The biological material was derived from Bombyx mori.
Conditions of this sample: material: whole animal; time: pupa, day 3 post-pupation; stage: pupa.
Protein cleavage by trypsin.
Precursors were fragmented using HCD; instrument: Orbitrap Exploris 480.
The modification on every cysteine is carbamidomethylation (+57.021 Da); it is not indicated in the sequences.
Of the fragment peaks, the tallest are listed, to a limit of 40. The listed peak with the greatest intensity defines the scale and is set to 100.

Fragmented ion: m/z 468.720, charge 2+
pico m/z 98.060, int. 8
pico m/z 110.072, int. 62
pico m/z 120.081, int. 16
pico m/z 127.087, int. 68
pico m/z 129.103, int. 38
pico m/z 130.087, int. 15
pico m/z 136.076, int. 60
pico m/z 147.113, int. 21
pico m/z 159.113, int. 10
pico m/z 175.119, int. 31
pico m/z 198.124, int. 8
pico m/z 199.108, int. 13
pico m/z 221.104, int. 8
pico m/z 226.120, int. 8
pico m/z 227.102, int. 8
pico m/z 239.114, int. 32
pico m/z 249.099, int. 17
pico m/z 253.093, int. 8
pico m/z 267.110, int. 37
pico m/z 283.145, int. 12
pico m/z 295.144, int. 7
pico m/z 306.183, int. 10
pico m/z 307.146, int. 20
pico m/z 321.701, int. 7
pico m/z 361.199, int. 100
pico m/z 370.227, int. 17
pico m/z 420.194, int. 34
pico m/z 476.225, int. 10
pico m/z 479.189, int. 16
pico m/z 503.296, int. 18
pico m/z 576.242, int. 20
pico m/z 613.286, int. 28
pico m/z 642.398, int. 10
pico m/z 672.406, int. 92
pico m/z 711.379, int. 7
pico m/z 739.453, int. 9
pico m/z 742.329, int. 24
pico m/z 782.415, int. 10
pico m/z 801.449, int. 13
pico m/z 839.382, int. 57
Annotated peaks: y2 (361.20), imm. H (110.07), y6 (839.38), y6++ (420.19), y1 (175.12), y4 (613.29), y5 (742.33), b5 (576.24), y4++ (307.15), int(PEHD) (479.19), y3 (476.23)
Putative IDs:
#1 PPEHDWR (99%)
Calculated mass: 935.4250 Da
Share of listed intensity explained: 41%
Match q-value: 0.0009
Precursor neutral mass: 935.425 Da
Cleavage: one end was not made by the enzyme